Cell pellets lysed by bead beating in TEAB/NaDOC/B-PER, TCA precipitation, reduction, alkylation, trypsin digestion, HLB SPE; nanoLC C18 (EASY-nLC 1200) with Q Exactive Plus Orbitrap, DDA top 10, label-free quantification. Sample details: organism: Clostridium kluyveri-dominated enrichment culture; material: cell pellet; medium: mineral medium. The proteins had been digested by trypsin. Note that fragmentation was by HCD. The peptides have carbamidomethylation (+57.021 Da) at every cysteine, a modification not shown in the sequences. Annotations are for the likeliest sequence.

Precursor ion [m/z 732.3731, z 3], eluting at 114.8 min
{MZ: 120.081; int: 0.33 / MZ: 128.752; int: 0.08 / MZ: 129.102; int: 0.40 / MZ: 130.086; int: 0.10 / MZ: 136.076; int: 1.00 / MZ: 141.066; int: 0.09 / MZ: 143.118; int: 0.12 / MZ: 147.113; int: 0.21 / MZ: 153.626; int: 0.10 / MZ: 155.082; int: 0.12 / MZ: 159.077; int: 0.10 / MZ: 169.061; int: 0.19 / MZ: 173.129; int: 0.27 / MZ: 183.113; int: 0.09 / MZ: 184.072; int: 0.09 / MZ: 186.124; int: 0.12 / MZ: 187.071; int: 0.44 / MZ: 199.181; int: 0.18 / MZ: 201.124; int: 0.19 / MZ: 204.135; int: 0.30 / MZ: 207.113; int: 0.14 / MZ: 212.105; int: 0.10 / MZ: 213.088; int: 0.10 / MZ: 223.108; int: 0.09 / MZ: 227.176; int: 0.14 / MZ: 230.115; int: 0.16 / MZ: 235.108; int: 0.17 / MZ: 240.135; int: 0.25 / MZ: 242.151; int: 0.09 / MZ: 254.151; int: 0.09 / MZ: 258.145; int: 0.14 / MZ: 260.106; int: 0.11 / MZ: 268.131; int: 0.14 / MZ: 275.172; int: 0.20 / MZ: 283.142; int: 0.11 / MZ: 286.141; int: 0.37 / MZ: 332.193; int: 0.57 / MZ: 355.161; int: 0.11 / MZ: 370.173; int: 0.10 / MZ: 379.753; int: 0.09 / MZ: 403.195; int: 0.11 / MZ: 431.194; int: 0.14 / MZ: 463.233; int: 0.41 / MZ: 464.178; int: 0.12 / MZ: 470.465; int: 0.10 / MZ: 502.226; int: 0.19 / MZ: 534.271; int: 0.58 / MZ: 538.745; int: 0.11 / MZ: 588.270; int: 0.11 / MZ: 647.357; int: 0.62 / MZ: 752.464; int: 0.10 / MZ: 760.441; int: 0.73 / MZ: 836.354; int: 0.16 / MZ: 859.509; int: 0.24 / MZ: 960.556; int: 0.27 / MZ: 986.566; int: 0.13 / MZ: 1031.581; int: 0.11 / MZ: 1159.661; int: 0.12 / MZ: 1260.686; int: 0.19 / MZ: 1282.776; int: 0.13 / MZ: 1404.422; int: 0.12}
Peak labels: 147.11 = y1; 204.14 = y2; 275.17 = y3; 332.19 = y4; 463.23 = y5; 534.27 = y6; 647.36 = y7; 760.44 = y8; 859.51 = y9; 960.56 = y10; 1031.58 = y11; 1159.66 = y13; 1260.69 = y14; 187.07 = b2; 286.14 = b3; 836.35 = b9; 129.10 = y1-H2O; 130.09 = y1-NH3; 186.12 = y2-H2O; 169.06 = b2-H2O; 268.13 = b3-H2O; 431.19 = b4-H2O; 502.23 = b5-H2O; 159.08 = a2; 258.15 = a3; 173.13 = internal VT-CO; 183.11 = internal VT-H2O; 199.18 = internal IL-CO; 201.12 = internal VT; 207.11 = internal YA-CO; 212.11 = internal TGA-H2O; 227.18 = internal IL; 230.12 = internal TGA; 235.11 = internal YA; 260.11 = internal AMG; 136.08 = immonium Y
Top hit: EGVYAGGDSVTGAATVILAMGAGK (near certain, 99%)
Modified residues: none
Chemical formula: C94H155N25O33S
Calculated monoisotopic mass: 2194.0940 Da
Explained intensity: 76%
Bond coverage: 16 of 23
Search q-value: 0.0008
Neutral mass: 2194.097 Da